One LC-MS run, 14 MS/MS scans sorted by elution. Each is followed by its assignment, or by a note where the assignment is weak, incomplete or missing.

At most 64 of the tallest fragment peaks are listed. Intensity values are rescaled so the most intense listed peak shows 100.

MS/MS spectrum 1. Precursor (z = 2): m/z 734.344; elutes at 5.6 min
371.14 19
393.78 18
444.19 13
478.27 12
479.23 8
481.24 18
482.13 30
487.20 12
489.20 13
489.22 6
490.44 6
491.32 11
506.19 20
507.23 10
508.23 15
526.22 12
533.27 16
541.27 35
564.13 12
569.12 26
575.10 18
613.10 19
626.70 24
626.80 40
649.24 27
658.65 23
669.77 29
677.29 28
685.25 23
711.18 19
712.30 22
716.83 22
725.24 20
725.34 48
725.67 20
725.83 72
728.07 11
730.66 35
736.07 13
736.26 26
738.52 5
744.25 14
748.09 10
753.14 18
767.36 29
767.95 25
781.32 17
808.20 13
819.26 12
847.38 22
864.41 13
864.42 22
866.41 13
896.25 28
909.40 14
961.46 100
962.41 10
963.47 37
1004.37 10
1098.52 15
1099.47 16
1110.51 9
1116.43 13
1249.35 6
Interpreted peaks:
541.27 y5
767.36 y7 +PE
864.42 y8 +P
961.46 y9 +P
481.24 y9++
1098.52 y10 +H
626.80 y12++ +PG
507.23 b5
847.38 y8-NH3
489.22 b5-H2O
909.40 b9-H2O
725.34 parent-H2O++
725.83 parent-NH3++
Suggested sequence: QSPGHPPPEPGPDR, strong, 90%
Explained intensity: 33%

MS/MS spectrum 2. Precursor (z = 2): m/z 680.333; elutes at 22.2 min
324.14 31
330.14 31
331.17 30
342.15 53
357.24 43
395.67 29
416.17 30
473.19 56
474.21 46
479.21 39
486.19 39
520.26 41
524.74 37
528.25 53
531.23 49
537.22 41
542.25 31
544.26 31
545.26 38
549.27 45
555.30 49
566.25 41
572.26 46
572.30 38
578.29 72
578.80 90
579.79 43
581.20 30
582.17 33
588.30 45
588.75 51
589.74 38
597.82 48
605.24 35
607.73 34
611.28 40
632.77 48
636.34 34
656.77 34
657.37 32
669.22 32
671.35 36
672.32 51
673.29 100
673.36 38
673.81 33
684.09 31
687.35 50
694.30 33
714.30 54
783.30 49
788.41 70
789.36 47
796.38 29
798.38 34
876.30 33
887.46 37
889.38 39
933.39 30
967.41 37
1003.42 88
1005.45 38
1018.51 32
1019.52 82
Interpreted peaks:
357.24 y3 +PLK
687.35 y6 +NES
788.41 y7 +T
887.46 y8 +V
1018.51 y9 +M
578.29 y10++ +H
342.15 b3 +GFH
473.19 b4 +M
572.26 b5 +V
673.29 b6 +T
1003.42 b9 +NES
555.30 y5-H2O
324.14 b3-H2O
Suggested sequence: GFHMVTNESPLK, strong, 90%
Explained intensity: 26%

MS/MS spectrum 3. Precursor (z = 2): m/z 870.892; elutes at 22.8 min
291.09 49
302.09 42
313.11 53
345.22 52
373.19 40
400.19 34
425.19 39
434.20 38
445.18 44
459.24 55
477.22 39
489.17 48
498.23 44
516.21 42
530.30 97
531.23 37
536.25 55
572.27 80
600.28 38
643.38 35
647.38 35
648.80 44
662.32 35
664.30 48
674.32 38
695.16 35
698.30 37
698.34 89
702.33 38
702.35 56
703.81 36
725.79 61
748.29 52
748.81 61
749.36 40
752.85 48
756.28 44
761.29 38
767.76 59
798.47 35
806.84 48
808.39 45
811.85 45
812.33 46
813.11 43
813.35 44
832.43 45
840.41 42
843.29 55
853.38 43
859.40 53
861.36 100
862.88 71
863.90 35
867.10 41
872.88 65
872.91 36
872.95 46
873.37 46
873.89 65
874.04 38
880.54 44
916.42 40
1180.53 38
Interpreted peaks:
345.22 y3 +IGR
530.30 y5 +AN
643.38 y6 +I
648.80 y12++
698.34 y13++ +V
Suggested sequence: DETVGDC[Carbamidomethyl]SPHIANIGR, strong, 90%
Explained intensity: 10%

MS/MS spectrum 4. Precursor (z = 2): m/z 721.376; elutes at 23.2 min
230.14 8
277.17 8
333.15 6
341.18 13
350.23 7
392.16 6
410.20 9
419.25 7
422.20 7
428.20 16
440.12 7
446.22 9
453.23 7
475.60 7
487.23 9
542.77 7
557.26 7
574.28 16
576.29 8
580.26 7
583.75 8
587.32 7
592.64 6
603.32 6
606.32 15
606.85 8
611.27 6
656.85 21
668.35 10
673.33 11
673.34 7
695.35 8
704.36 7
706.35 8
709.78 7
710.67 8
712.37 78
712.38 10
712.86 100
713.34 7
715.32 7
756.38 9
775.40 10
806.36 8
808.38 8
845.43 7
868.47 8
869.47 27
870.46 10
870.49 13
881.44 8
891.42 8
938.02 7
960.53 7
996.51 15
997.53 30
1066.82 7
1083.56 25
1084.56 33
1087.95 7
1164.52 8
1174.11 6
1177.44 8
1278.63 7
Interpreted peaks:
668.35 y6
868.47 y8 +SL
996.51 y9 +Q
1083.56 y10 +S
606.32 y11++ +K
656.85 y12++ +T
446.22 b4
574.28 b5 +Q
341.18 b3-H2O
428.20 b4-H2O
557.26 b5-NH3
756.38 b7-H2O
422.20 b8-H2O++
1164.52 b11-H2O
1278.63 b12-NH3
712.37 parent-H2O++
712.86 parent-NH3++
1084.56 y10 M+1
Suggested sequence: ETKSQSLSYASLK, strong, 90%
Explained intensity: 50%

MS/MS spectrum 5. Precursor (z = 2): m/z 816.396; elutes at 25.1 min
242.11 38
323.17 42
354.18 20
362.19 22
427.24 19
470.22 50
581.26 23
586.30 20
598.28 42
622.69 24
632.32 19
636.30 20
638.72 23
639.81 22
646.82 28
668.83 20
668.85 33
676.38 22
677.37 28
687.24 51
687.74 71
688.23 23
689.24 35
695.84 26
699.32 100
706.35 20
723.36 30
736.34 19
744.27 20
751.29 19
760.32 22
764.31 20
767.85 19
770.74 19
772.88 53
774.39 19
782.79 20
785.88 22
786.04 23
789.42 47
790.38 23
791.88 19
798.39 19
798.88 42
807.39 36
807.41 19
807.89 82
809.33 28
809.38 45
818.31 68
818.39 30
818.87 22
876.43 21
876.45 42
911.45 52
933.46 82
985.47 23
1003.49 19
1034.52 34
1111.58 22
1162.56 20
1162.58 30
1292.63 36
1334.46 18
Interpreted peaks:
789.42 y9
876.45 y10 +S
933.46 y11 +G
1034.52 y12 +T
1162.58 y13 +Q
695.84 y15++ +VE
772.88 y17++ +PG
242.11 b3 +SPG
470.22 b5 +VE
598.28 b6 +Q
699.32 b7 +T
323.17 b4-H2O
581.26 b6-NH3
807.39 parent-H2O++
807.89 parent-NH3++
Suggested sequence: SPGVEQTGSGGPGGGFLK, strong, 90%
Explained intensity: 36%

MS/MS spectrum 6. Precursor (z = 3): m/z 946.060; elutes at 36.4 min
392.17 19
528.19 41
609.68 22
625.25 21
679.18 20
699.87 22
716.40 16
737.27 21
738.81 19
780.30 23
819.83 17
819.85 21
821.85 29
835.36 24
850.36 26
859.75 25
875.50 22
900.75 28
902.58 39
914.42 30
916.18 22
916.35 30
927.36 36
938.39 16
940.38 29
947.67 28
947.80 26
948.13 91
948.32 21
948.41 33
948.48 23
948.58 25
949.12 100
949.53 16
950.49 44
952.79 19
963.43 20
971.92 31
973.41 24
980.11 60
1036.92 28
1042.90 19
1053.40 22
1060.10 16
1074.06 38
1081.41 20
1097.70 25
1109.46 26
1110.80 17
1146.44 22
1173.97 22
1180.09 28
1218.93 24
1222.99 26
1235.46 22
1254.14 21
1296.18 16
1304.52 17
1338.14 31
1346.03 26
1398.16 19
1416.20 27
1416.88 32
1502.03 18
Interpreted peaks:
392.17 y3 +C[Carbamidomethyl]GR
737.27 y6 +DET
850.36 y7 +I
835.36 y14++
971.92 y16++ +WS
819.83 b13++
1222.99 b20++
1109.46 y9-H2O
1346.03 y22-NH3++
940.38 parent-NH3+++
Suggested sequence: KETC[Carbamidomethyl]EMDWSDKVEAYNIDETC[Carbamidomethyl]GR, weak, 60%

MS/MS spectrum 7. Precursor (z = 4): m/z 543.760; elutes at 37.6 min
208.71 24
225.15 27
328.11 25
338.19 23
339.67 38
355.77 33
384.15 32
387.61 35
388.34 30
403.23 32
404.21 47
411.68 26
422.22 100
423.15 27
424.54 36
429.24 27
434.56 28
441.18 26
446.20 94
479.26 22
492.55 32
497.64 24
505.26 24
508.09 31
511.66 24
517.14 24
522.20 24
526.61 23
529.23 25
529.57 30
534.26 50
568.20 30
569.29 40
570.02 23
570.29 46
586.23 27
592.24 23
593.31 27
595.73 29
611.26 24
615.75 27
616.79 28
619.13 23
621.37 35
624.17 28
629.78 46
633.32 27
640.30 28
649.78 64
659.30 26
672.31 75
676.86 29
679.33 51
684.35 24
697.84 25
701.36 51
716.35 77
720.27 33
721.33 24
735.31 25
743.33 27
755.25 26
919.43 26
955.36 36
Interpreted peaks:
422.22 y4
569.29 y5 +F
716.35 y6 +F
672.31 b12++
919.43 b16++
404.21 y4-H2O
225.15 b2-NH3
Suggested sequence: LKGEMM[Oxidation]DLQHGSLFFSTSK, weak, 55%; else LKGEM[Oxidation]MDLQHGSLFFSTSK, very weak, 35%

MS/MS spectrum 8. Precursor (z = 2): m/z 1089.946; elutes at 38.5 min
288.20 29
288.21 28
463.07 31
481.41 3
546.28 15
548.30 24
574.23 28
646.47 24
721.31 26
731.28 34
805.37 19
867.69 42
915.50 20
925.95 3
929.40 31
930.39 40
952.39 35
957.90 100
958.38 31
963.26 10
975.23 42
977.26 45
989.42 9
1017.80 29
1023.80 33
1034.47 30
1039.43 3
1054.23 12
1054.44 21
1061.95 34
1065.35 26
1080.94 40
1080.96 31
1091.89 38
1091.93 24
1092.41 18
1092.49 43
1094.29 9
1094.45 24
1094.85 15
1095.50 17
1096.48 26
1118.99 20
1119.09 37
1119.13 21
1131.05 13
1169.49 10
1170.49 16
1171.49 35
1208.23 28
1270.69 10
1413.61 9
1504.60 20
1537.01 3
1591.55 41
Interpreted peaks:
288.21 y2 +IR
546.28 y4 +EE
1169.49 y9
929.40 y16++
957.90 y17++ +G
1504.60 b14
1080.96 parent-H2O++
Suggested sequence: YTGPGDASNFDSYEEEEIR, strong, 90%
Explained intensity: 17%

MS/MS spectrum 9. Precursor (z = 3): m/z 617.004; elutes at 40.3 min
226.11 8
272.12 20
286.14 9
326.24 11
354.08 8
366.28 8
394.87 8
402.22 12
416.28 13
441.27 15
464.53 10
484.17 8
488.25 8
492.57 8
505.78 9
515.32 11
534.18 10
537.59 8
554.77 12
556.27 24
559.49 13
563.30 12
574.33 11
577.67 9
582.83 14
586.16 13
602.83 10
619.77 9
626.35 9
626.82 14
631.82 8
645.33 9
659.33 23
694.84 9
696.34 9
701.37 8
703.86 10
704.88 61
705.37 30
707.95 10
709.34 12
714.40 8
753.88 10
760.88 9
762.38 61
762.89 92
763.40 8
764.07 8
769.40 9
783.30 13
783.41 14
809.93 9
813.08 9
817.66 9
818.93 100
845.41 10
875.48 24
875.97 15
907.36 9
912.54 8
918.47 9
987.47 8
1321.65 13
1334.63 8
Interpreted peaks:
416.28 y4
505.78 y9++
626.82 y11++ +QN
704.88 y13++ +GV
762.38 y14++ +D
818.93 y15++ +L
875.48 y16++ +L
326.24 b3 +VLL
441.27 b4 +D
753.88 y14-NH3++
809.93 y15-H2O++
272.12 int(DGV)
762.89 y14++ M+1
Suggested sequence: VLLDGVQNPRPEDLVGK, strong, 90%
Explained intensity: 44%

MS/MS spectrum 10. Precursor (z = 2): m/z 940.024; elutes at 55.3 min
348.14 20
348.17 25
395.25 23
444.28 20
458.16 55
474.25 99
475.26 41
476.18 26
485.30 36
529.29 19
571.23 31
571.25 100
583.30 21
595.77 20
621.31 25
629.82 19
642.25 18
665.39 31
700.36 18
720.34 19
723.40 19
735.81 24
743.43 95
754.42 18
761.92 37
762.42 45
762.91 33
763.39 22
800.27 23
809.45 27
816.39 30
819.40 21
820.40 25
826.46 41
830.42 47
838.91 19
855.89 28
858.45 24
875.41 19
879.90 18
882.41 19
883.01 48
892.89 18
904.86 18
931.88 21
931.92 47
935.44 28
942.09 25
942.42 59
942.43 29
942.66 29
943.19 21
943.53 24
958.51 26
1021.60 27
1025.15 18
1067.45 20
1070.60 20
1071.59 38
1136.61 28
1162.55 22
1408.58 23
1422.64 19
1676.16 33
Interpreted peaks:
743.43 y7
858.45 y8 +D
1070.60 y10 +LV
761.92 y14++
809.45 b7
1021.60 b9 +LV
1136.61 b10 +D
762.42 y14++ M+1
Suggested sequence: DIKPQNLLVDPDTAVLK, strong, 90%
Explained intensity: 16%

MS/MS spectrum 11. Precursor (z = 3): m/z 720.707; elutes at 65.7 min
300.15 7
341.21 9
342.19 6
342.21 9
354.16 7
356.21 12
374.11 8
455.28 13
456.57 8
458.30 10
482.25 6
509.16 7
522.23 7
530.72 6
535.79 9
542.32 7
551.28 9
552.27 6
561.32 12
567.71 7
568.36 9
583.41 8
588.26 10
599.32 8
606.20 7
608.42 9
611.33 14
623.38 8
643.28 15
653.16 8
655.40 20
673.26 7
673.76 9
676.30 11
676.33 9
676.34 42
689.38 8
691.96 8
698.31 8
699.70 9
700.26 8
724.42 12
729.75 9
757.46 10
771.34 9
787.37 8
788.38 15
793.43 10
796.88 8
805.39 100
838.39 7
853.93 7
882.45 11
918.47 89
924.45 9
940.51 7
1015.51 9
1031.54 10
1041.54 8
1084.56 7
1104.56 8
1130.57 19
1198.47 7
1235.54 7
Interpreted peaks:
561.32 y5
676.34 y6 +D
805.39 y7 +E
918.47 y8 +L
1031.54 y9 +I
796.88 y15++
356.21 b3 +ILE
455.28 b4 +V
568.36 b5 +L
655.40 b6 +S
787.37 y7-H2O
1015.51 y19-NH3++
724.42 b7-H2O
940.51 b9-H2O
Suggested sequence: ILEVLSSSEGNILEDETAIK, strong, 90%
Explained intensity: 45%

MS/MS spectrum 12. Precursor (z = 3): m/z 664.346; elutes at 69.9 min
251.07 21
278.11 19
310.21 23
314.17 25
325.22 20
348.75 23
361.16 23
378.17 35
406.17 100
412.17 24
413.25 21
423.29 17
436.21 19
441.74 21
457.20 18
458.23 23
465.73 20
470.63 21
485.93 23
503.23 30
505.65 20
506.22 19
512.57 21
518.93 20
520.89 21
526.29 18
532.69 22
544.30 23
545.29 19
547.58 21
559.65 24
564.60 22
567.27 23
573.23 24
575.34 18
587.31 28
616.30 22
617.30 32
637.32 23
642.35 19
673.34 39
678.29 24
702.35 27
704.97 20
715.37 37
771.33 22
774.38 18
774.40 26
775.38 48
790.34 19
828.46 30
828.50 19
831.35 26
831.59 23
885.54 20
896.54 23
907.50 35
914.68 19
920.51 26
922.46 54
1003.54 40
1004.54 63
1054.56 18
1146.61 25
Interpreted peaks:
544.30 y5
774.40 y7 +TE
406.17 b3 +YNQ
828.46 b7
526.29 y5-H2O
378.17 a3
Suggested sequence: YNQLPLVIEFTEQTAPK, strong, 90%
Explained intensity: 14%

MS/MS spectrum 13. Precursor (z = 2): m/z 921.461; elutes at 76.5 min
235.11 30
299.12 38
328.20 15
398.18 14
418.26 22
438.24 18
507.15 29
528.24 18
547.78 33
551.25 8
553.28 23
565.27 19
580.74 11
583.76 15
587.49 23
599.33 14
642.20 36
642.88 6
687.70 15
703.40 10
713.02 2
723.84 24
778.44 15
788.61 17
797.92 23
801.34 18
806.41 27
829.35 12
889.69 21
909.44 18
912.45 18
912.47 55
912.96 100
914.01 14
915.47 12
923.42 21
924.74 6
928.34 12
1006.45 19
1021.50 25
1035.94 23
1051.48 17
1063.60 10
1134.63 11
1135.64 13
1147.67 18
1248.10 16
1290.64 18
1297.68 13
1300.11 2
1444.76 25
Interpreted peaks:
1063.60 y9
1134.63 y10 +A
1297.68 y11 +Y
1444.76 y12 +F
398.18 b3 +HPY
912.47 parent-H2O++
912.96 parent-NH3++
1135.64 y10 M+1
Suggested sequence: HPYFYAPELLFFAAR, strong, 90%
Explained intensity: 24%

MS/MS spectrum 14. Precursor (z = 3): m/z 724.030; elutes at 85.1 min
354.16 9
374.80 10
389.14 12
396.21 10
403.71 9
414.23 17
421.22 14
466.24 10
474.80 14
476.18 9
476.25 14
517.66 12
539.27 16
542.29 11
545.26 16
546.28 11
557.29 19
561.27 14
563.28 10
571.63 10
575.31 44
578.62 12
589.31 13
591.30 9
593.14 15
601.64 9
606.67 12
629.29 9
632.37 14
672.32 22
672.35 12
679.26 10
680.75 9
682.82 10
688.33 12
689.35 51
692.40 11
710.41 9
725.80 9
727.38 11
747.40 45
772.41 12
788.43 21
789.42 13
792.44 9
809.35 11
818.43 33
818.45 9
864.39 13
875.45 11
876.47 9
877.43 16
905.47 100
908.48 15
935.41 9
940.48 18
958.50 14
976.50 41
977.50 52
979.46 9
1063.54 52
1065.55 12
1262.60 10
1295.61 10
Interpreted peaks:
632.37 y6
747.40 y7 +D
818.45 y8 +A
905.47 y9 +S
1063.54 y11 +SA
1295.61 y13 +TM
414.23 b4
542.29 b5 +Q
689.35 b6 +F
788.43 b7 +V
875.45 b8 +S
976.50 b9 +T
682.82 y14-H2O++
672.32 b6-NH3
958.50 b9-H2O
476.25 int(VTQF)
Suggested sequence: NVVTQFVSTMSASADVLAMAK, very strong, 99%
Explained intensity: 41%

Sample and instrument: Sample details: organism: Macaca fascicularis; material: sperm. Digestion enzyme: trypsin. Recorded on timsTOF Pro.